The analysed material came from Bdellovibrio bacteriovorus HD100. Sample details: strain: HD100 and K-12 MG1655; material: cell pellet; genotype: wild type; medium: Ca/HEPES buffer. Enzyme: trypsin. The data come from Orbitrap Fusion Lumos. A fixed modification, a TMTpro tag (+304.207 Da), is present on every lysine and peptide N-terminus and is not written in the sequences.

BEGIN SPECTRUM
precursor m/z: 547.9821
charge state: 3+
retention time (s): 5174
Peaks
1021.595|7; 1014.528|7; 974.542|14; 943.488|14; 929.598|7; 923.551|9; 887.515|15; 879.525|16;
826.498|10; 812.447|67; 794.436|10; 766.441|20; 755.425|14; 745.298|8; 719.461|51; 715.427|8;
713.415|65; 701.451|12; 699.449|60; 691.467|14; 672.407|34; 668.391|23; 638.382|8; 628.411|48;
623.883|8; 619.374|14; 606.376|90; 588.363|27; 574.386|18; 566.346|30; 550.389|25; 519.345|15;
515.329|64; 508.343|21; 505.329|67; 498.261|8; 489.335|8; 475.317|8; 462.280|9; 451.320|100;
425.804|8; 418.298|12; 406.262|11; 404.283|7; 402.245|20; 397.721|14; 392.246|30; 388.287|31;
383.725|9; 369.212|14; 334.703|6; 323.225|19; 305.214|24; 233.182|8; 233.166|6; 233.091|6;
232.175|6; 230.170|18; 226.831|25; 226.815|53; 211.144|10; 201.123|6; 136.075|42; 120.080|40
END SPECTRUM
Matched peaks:
y3+ 402.245
y4+ 515.329
y5+ 628.411
y6+ 699.449
y8+ 887.515
y9+ 974.542
b1+ 392.246
b2+ 505.329
b3+ 668.391
b4+ 755.425
b5+ 812.447
b6+ 943.488
b7+ 1014.528
b5-H2O+ 794.436
immonium Y 136.075
tag ion 305.214
Possible peptides: {"SLYSGMALLNLR": "99%"}
Mods: only the fixed ones
Theoretical neutral mass: 1640.9245 Da
Precursor mass error: +0.0 ppm
Intensity explained: 35%
Protein's organism: Bdellovibrio bacteriovorus
Residues the ladder does not order: N10-R12